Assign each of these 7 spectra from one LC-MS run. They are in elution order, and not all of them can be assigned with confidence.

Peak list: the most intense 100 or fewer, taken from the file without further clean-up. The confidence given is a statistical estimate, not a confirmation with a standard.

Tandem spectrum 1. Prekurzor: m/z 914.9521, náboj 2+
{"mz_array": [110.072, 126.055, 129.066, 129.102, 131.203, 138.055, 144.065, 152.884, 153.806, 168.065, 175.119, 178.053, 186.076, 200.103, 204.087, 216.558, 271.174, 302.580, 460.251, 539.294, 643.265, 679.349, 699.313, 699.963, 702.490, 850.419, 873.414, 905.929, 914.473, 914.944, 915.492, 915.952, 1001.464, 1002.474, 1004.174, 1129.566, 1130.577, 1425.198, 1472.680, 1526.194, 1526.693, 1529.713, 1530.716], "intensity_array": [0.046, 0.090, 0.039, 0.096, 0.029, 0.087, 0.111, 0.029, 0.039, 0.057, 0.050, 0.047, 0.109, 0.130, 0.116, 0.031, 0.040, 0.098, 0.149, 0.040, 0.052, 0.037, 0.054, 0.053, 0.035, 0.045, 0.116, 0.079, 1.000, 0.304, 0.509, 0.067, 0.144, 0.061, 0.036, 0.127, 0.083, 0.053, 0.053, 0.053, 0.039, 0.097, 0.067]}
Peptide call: GAAVGDDIKQGNNQPSTR at M+1 [near certain]
Elemental formula: C73H122N26O29
Bond coverage: 9 of 17
Protein's organism: Tenebrio molitor
Fragment annotation: y_4 460.251; y_9 1001.464; b_3 200.103; y_10 1129.566; y_8 873.414; y_14 1529.713; y_10 13C 1130.577; precursor-17^2+ 905.929; y_14 13C 1530.716; y_9 13C 1002.474; y_1 175.119; y_16^2+ 850.419; b_2 129.066; y_12^2+ 679.349

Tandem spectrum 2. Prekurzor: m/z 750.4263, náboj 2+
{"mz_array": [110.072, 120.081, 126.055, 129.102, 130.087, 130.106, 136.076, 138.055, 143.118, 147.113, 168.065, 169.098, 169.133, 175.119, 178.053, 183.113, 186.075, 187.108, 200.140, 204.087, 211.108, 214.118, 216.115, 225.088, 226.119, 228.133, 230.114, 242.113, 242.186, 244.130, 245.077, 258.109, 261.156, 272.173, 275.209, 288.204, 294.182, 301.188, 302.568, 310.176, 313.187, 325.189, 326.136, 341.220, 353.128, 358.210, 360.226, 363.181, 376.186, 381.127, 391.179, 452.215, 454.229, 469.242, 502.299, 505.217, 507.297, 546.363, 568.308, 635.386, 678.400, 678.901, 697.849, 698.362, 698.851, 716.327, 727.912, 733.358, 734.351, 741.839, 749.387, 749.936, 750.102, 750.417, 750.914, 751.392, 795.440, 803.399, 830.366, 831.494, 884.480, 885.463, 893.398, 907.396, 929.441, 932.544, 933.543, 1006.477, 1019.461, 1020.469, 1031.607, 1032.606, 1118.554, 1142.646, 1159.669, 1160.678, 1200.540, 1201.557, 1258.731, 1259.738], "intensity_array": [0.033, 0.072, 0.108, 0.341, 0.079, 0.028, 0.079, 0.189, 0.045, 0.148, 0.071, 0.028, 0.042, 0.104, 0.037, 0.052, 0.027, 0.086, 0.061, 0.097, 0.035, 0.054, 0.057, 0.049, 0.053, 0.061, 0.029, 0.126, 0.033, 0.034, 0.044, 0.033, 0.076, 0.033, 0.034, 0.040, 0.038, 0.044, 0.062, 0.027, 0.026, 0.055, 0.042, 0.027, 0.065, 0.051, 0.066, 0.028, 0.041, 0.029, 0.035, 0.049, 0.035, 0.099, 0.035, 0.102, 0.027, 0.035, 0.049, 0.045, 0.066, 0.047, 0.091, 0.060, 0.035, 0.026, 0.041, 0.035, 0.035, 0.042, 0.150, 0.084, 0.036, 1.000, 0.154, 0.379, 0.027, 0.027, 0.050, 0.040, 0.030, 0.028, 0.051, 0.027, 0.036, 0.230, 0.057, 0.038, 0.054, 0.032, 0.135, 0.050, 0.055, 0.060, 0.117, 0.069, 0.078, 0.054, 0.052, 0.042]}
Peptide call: [Carbamidomethyl]-SPVQVTGEVTGLKK [likely]
Fragment annotation: y_1-18 129.102; y_9 932.544; y_1 147.113; y_10 1031.607; b_2 242.113; y_11 1159.669; b_4 469.242; y_1-17 130.087; y_11 13C 1160.678; y_13^2+ 678.400; y_11-17 1142.646; y_9 13C 933.543; internal PVQ 325.189; a_2 214.118; y_12 1258.731; y_10 13C 1032.606; b_5 568.308; b_4-17 452.215; y_13^2+ 13C 678.901; y_12 13C 1259.738; y_8 831.494; y_5 546.363; y_2 275.209; y_1-18 13C 130.106; y_10-18^2+ 507.297; a_3 313.187

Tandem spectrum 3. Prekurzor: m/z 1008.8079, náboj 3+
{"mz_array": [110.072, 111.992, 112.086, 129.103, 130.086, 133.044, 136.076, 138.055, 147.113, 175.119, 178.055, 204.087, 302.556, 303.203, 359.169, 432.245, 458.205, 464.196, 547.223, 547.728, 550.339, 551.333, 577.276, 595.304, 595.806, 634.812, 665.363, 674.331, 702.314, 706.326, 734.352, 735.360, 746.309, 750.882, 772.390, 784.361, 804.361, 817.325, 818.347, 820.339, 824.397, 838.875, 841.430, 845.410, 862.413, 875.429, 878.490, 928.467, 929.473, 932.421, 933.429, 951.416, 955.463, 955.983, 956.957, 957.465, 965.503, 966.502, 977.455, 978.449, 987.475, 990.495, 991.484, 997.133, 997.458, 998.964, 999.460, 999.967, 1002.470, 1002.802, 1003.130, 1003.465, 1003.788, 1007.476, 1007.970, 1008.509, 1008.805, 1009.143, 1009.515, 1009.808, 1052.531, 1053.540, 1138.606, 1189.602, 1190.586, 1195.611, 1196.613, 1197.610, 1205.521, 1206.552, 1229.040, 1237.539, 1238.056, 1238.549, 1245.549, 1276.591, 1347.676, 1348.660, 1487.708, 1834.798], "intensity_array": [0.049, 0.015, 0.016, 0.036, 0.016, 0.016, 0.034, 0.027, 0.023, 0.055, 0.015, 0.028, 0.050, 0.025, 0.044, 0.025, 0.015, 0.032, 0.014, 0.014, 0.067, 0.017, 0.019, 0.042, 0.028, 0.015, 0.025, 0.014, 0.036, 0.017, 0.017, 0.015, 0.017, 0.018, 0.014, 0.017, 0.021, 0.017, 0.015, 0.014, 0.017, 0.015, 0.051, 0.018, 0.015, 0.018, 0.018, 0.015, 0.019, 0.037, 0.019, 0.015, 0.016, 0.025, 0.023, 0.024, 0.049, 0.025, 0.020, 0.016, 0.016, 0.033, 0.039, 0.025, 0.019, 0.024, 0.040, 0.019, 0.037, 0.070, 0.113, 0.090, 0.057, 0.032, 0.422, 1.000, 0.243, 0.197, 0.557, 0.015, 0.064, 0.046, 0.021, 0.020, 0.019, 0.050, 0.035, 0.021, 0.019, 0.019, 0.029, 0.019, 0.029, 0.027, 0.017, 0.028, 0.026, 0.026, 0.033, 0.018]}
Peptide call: RSDQGPYQC[Carbamidomethyl]IATNNAGTHSSNVDIYVR at M+1 [near certain]
Elemental formula: C125H195N41O45S
Bond coverage: 13 of 26
Protein's organism: Tenebrio molitor
Fragment annotation: precursor-18^3+ 13C2 1003.130; precursor-18^3+ 13C3 1003.465; precursor-18^3+ 13C 1002.802; y_4 550.339; y_9 1052.531; y_1 175.119; imm H 110.072; y_8 965.503; y_9 13C 1053.540; b_3 359.169; y_10^2+ 595.304; b_8 932.421; precursor-18^3+ 1002.470; imm Y 136.076; b_23-17^2+ 1229.040; b_11 1276.591; y_10^2+ 13C 595.806; y_12 1347.676; y_5 665.363; y_8 13C 966.502; b_7 804.361; b_18-18^2+ 977.455; y_10 1189.602; b_8 13C 933.429; b_10 1205.521; b_23^2+ 1237.539; b_17 1834.798; y_7 878.490; imm C(cam) 133.044; imm R-17 112.086; b_15^2+ 838.875; b_8-17^2+ 458.205; y_12^2+ 674.331

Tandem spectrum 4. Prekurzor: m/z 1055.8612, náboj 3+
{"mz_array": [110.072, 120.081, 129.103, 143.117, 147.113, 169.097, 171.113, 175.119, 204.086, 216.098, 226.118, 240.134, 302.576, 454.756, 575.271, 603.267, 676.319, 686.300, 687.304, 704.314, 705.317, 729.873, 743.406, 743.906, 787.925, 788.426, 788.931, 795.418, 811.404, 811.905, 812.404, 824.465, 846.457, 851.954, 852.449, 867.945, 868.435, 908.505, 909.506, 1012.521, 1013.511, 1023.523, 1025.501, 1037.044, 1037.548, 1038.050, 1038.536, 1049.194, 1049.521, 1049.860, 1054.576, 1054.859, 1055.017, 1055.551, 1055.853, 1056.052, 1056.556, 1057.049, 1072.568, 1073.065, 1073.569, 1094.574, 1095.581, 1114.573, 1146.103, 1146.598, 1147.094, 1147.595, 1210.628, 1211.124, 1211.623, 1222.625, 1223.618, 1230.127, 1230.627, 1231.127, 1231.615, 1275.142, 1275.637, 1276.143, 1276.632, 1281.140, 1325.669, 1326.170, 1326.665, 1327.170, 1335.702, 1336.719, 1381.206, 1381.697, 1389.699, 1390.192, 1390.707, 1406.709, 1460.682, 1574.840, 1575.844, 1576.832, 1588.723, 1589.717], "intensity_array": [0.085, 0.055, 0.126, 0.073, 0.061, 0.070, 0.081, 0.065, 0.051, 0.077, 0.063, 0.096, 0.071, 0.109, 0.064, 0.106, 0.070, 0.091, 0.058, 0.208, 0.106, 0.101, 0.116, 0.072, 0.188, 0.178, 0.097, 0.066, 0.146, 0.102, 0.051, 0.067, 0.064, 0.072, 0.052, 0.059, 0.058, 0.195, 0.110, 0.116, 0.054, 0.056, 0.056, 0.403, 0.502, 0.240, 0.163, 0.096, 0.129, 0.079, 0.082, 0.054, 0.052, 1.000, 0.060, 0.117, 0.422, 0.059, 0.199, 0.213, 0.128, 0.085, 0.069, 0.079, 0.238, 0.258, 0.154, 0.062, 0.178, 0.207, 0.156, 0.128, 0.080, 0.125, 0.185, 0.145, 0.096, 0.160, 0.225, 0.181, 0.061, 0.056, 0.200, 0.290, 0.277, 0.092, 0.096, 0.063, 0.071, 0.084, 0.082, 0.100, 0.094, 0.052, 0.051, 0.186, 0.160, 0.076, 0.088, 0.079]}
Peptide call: GFGFGHTPTLVC[Carbamidomethyl]ADGAPAAIQADIRPNSGHK at M+3 [very likely]
Elemental formula: C138H212N42O42S
Bond coverage: 12 of 30
Protein's organism: Tenebrio molitor
Fragment annotation: b_7 704.314; y_8 908.505; y_15^2+ 787.925; y_15 1574.840; y_24^2+ 13C 1230.627; y_15^2+ 13C 788.426; y_15 13C 1575.844; y_24^2+ 13C2 1231.127; precursor-17^3+ 13C 1049.521; y_11 1222.625; y_1-18 129.103; y_24^2+ 1230.127; y_8 13C 909.506; y_8^2+ 454.756; b_6 603.267; b_7 13C 705.317; y_15^2+ 13C2 788.931; internal APA 240.134; precursor-17^3+ 1049.194; y_12 1335.702; b_7-18 686.300; b_16 1588.723; y_10 1094.574; imm H 110.072; y_11 13C 1223.618; b_16 13C 1589.717; precursor-17^3+ 13C2 1049.860; b_11 1114.573; y_17^2+ 851.954; a_7 676.319; y_10 13C 1095.581; y_7 795.418; a_6 575.271; internal GAP 226.118; y_1 147.113; b_7-18 13C 687.304; y_9 1023.523; imm F 120.081; precursor^3+ 1054.859; y_17^2+ 13C 852.449

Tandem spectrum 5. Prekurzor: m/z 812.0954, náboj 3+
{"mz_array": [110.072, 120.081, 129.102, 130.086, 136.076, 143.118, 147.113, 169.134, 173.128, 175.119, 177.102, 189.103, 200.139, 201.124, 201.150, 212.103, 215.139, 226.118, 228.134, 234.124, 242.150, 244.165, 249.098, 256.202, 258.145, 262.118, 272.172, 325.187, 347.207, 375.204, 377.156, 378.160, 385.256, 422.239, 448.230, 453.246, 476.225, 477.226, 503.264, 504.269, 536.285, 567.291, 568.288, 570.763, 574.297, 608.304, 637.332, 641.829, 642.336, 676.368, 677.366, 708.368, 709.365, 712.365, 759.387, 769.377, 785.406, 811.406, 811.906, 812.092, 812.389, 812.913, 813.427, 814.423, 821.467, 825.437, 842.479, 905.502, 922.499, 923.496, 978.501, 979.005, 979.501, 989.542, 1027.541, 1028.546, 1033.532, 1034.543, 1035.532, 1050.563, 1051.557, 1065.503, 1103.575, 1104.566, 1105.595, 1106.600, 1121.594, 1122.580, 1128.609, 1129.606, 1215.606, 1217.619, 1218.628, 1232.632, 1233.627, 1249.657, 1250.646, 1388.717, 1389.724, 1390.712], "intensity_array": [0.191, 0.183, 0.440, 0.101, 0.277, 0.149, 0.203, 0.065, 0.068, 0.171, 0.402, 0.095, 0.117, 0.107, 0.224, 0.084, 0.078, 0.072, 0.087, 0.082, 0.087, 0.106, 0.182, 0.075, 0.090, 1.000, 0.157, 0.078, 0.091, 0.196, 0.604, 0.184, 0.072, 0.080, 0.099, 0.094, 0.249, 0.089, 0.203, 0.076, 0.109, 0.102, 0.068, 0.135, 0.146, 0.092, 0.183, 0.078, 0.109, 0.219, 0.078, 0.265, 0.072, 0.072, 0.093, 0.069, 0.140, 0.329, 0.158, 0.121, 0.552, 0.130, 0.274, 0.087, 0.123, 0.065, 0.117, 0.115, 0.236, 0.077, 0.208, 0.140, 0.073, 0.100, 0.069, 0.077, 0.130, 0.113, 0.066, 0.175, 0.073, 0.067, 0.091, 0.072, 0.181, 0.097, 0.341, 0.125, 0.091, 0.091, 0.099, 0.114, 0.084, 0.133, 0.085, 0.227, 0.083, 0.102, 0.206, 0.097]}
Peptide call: LSNLNKDPFDAIAETKPTSPFK at M+1 [very likely]
Elemental formula: C110H173N27O35
Bond coverage: 8 of 21
Protein's organism: Tenebrio molitor
Fragment annotation: y_1-18 129.102; y_6 676.368; b_18^2+ 978.501; y_1 147.113; imm F 120.081; y_10 1105.595; b_18^2+ 13C 979.005; b_7 785.406; y_8 905.502; b_2 201.124; y_1-17 130.086; b_11 1215.606; y_10 13C 1106.600; b_11^2+ 608.304; y_6 13C 677.366; b_18^2+ 13C2 979.501; a_2 173.128

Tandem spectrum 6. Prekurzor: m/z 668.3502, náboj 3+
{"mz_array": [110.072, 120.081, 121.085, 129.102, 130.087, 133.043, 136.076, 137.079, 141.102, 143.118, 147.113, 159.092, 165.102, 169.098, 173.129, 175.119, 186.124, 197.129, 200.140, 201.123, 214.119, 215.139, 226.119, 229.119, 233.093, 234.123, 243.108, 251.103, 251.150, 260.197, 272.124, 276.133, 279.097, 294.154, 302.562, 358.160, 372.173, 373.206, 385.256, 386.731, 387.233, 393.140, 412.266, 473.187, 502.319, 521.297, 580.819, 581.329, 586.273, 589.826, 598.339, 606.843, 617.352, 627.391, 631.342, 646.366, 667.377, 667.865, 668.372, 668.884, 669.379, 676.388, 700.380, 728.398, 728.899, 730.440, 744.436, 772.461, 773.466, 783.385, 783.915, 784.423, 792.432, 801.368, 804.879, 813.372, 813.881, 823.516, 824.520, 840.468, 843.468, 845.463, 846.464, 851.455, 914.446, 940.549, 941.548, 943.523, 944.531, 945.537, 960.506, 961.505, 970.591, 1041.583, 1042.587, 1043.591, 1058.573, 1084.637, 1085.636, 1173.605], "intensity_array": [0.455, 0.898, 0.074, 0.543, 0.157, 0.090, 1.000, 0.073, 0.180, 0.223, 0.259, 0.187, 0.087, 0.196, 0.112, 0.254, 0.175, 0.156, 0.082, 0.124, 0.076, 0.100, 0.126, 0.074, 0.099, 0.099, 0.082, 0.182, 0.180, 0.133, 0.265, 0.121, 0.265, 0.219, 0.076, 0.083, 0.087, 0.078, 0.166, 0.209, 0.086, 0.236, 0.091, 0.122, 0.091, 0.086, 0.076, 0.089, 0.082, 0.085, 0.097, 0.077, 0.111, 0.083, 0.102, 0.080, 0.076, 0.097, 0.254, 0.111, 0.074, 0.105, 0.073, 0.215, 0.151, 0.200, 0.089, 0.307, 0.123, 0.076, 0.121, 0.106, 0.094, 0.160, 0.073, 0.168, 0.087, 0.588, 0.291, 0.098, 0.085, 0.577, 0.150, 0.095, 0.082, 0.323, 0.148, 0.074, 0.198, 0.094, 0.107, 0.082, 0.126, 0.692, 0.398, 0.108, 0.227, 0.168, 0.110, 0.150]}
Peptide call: GDVFQGWQNFPVNKPLR at M+1 [near certain]
Elemental formula: C93H136N26O24
Bond coverage: 10 of 16
Protein's organism: Tenebrio molitor
Fragment annotation: imm F 120.081; y_7 823.516; y_7 13C 824.520; b_3 272.124; y_1 175.119; y_12^2+ 728.398; imm W 159.092; y_9 1084.637; y_3 385.256; y_12^2+ 13C 728.899; y_8 970.591; y_13-17^2+ 783.915; y_9 13C 1085.636; y_13-17^2+ 13C 784.423; y_10-17^2+ 598.339; y_13^2+ 792.432; y_7^2+ 412.266; y_5 627.391; b_16^2+ 914.446; b_6-18 586.273; y_10^2+ 606.843; imm F 13C 121.085

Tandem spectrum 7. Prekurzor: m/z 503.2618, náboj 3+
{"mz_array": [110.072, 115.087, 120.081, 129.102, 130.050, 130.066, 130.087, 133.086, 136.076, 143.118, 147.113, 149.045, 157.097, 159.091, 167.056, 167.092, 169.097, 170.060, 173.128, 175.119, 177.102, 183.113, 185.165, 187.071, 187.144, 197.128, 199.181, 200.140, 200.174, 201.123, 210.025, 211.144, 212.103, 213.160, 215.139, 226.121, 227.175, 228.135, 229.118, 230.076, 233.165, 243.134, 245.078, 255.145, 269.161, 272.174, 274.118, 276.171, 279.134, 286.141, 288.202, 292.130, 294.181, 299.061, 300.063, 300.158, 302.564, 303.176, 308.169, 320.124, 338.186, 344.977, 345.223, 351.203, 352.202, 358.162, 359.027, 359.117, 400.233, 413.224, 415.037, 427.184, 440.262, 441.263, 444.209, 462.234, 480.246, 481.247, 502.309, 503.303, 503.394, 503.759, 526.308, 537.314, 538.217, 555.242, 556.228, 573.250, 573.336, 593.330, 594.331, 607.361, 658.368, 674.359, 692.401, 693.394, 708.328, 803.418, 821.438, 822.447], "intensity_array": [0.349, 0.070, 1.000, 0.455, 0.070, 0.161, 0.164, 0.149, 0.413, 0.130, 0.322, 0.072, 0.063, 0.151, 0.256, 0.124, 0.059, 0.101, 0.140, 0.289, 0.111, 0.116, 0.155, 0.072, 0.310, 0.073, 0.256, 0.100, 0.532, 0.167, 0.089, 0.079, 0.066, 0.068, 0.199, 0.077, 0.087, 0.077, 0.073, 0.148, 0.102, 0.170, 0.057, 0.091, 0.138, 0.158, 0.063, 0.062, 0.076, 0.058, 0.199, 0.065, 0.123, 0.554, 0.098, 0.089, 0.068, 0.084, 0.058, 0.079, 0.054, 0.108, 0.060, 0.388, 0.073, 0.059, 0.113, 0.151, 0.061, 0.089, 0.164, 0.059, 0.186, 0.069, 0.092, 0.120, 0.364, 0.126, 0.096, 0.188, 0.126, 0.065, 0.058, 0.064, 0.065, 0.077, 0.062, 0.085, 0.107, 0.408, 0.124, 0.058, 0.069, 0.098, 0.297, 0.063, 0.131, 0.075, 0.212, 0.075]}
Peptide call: TLNDELEVIEGFK at M+1 [near certain]
Elemental formula: C67H107N15O24
Bond coverage: 10 of 12
Protein's organism: Tenebrio molitor
Fragment annotation: imm F 120.081; y_1-18 129.102; y_5 593.330; y_3 351.203; y_4 480.246; y_1 147.113; a_2 187.144; y_6 692.401; y_7 821.438; b_2 215.139; y_1-17 130.087; internal NDE 359.117; y_4 13C 481.247; y_5 13C 594.331; y_2 294.181; y_4-18 462.234; b_4 444.209; internal IEG 300.158; b_5 573.250; b_5-18 555.242; y_7 13C 822.447; b_2-18 197.128; b_5-17 556.228; y_2-18 276.171; internal DEL 358.162; b_4-17 427.184; y_6-17^2+ 338.186

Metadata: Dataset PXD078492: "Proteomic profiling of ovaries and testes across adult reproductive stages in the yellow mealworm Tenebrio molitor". The sample was sourced from Tenebrio molitor. Recorded for this sample: material: ovary; time: 1 days post-eclosion. enzyme=trypsin. Instrument = Q Exactive HF; fragmentation = HCD.